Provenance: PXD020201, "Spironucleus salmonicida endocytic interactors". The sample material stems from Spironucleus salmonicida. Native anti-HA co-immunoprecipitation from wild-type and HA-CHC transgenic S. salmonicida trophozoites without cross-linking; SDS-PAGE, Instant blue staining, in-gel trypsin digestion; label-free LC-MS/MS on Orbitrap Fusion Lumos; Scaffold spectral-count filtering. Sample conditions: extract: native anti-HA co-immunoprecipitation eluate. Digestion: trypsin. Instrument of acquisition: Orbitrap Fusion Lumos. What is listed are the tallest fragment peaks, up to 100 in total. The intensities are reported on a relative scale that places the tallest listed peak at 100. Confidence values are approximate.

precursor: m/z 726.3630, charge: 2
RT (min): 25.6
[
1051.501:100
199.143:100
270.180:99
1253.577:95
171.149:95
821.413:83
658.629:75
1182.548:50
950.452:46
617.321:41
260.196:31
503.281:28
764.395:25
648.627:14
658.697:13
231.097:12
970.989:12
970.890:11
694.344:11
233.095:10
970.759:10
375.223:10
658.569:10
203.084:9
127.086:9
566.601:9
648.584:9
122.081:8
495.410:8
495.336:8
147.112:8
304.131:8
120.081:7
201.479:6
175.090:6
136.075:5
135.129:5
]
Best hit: VVAMTEGFNGADLK [secure, 99%]
Molecular formula: C63H102N16O21S
Monoisotopic mass: 1450.7126 Da
Mass error: -0.8 ppm
Source protein: 26S protease regulatory subunit S10B (SS50377_17713, V6LE00)
Neutral mass: 1450.711 Da
Assigned peaks: 1051.50 y10; 199.14 b2; 270.18 b3; 1253.58 y12; 171.15 a2; 821.41 y8; 1182.55 y11; 950.45 y9; 617.32 y6; 260.20 y2; 503.28 y5; 764.40 y7; 231.10 int. TE; 233.10 int. MT; 375.22 y3; 203.08 int. AM; 147.11 y1; 304.13 int. AMT; 120.08 immonium F; 175.09 int. AM-CO